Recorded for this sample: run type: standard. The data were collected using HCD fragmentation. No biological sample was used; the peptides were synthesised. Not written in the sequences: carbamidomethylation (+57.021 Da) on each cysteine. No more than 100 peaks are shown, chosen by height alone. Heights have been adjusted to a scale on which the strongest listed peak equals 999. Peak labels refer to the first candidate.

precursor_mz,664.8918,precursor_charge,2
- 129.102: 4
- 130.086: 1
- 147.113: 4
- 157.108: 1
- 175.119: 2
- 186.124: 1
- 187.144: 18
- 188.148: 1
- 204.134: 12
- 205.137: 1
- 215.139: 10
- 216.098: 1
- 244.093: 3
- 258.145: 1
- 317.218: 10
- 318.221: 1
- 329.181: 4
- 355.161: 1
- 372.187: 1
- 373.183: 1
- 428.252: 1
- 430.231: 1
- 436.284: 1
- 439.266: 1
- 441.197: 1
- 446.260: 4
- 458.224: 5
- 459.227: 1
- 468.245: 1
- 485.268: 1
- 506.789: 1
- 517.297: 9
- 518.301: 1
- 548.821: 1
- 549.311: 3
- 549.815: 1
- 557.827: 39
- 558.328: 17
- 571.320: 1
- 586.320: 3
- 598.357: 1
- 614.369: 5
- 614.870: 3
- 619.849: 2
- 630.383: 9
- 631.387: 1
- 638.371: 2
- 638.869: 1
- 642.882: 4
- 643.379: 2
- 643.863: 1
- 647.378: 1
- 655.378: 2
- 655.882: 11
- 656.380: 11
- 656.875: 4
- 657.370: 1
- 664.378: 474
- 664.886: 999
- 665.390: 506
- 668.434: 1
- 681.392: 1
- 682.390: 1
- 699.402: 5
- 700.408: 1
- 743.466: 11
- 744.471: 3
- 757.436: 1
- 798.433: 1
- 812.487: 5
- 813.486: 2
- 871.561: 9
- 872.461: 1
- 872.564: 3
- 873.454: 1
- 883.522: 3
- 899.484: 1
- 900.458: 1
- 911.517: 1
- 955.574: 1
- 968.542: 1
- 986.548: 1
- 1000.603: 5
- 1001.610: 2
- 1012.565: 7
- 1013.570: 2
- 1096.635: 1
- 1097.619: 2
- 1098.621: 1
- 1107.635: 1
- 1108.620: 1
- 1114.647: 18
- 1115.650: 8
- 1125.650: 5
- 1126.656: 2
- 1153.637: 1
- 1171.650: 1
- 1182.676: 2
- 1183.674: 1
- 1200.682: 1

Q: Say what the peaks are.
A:
mz,ion
147.11,y1
204.13,y2
317.22,y3
446.26,y4
517.30,y5
630.38,y6
743.47,y7
871.56,y8
436.28,y8++
1000.60,y9
1114.65,y10
557.83,y10++
614.37,y11++
215.14,b2
329.18,b3
458.22,b4
586.32,b5
699.40,b6
812.49,b7
883.52,b8
1012.57,b9
506.79,b9++
1125.65,b10
1182.68,b11
129.10,y1-H2O
130.09,y1-NH3
186.12,y2-H2O
428.25,y4-H2O
1096.64,y10-H2O
1097.62,y10-NH3
548.82,y10-H2O++
549.31,y10-NH3++
441.20,b4-NH3
681.39,b6-H2O
1107.64,b10-H2O
1108.62,b10-NH3
187.14,a2
430.23,a4
558.33,a5
655.88,precursor-H2O++
216.10,int NE-CO
244.09,int NE
258.15,int EK
372.19,int NEK
485.27,int INEK
188.15,a2 isotope
205.14,y2 isotope
318.22,y3 isotope
459.23,b4 isotope
518.30,y5 isotope
549.82,y10-NH3++ isotope
614.87,y11++ isotope
631.39,y6 isotope
656.38,precursor-H2O++ isotope
682.39,b6-H2O isotope
700.41,b6 isotope
744.47,y7 isotope
813.49,b7 isotope
872.56,y8 isotope
1001.61,y9 isotope
1013.57,b9 isotope
1098.62,y10-NH3 isotope
1115.65,y10 isotope
1126.66,b10 isotope
1183.67,b11 isotope

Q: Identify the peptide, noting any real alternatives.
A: TINEKLIAELGK - 0.99
Probable second peptide in the scan: RSEVVGPFPLAR [z=2] - y1 175.12, b3 373.18, b5 571.32, y7 757.44, b8 872.46, y9 955.57, b11 1153.64, y11 1171.65